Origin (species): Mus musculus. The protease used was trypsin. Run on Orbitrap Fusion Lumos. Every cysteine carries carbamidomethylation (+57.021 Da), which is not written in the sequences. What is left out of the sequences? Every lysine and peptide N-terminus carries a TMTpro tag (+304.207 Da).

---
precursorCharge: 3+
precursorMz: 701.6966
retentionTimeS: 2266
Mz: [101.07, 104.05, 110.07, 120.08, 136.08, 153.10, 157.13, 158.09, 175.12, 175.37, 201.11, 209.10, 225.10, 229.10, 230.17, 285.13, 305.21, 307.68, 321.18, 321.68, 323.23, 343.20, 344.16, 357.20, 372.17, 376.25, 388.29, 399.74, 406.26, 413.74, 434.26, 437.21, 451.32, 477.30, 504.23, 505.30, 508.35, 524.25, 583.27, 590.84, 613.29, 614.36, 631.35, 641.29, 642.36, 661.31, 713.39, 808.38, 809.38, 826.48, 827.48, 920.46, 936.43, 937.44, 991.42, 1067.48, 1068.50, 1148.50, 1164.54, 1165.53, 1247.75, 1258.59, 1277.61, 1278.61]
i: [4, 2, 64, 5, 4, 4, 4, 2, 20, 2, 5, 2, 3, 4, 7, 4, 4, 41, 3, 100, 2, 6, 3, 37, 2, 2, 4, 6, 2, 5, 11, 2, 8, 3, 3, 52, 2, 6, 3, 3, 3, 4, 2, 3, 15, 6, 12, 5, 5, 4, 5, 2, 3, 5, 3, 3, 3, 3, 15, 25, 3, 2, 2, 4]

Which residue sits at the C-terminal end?
Residue: arginine (R).

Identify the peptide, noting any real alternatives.
EAHAILPMQFHSFDR
Confidence: 0.90

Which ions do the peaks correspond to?
y1 +R 175.12, y3 +FD 437.21, y4 +S 524.25, y5 +H 661.31, y6 +F 808.38, y7 +Q 936.43, y8 +M 1067.48, y9 +P 1164.54, y10 +L 1277.61, b1 +E 434.26, b2 +A 505.30, b3 +H 642.36, b3^2+ 321.68, b4 +A 713.39, b4^2+ 357.20, b5 +I 826.48, b5^2+ 413.74, y1-NH3 158.09, a1 406.26, a2 477.30, a3 614.36, internal PM-CO 201.11, internal AH 209.10, internal HS 225.10, internal PM 229.10, internal FH 285.13, internal FHS 372.17, internal PMQF 504.23, internal PMQFH 641.29, immonium Q 101.07, immonium M 104.05, immonium H 110.07, immonium F 120.08, whole tag 305.21

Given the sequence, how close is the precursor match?
By calculation the m/z is 701.6970, which means an error of -0.6 ppm.